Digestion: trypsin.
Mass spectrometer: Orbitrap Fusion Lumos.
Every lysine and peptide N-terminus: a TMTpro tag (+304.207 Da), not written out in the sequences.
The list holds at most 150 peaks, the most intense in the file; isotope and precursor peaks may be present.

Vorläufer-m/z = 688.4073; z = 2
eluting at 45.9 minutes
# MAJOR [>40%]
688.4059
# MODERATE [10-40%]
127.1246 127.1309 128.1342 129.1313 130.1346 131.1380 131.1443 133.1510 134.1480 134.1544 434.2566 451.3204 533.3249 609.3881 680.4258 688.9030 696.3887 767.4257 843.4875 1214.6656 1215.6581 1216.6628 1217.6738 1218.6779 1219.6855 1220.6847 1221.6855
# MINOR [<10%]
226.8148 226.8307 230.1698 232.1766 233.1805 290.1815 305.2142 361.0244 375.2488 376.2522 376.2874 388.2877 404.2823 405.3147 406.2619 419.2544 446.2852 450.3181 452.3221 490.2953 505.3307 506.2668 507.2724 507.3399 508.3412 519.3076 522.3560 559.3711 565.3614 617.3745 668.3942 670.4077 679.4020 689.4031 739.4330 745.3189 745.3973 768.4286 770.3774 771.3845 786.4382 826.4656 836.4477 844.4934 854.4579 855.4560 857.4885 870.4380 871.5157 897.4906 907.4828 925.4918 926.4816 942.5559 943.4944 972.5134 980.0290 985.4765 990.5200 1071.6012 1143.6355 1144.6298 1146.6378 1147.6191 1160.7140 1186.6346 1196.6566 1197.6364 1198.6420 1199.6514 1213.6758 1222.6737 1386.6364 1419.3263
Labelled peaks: 451.3204 = y1 +K, 522.3560 = y2 +A, 609.3881 = y3 +S, 680.4258 = y4 +A, 843.4875 = y5 +Y, 942.5559 = y6 +V, 434.2566 = b1 +E, 533.3249 = b2 +V, 696.3887 = b3 +Y, 767.4257 = b4 +A, 854.4579 = b5 +S, 925.4918 = b6 +A, 826.4656 = y5-NH3, 836.4477 = b5-H2O, 907.4828 = b6-H2O, 406.2619 = a1, 505.3307 = a2, 668.3942 = a3, 739.4330 = a4, 679.4020 = precursor-H2O(2+), 688.4059 = precursor(2+), 305.2142 = intact tag, 127.1246 = reporter, 127.1309 = reporter, 128.1342 = reporter, 129.1313 = reporter, 130.1346 = reporter, 131.1380 = reporter, 131.1443 = reporter, 133.1510 = reporter, 134.1480 = reporter, 134.1544 = reporter, 452.3221 = y1+i, 688.9030 = precursor(2+)+i, 689.4031 = precursor(2+)+2i, 768.4286 = b4+i, 844.4934 = y5+i, 855.4560 = b5+i
Candidate peptides:
* EVYASAK 99%
Theoretical neutral mass: 1374.8004 Da; Matched intensity: 71%; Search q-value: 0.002; Protein match: Elongation factor G 2 (fusA2, Q6MP77); Taxon: Bdellovibrio bacteriovorus; Observed mass: 1374.800 Da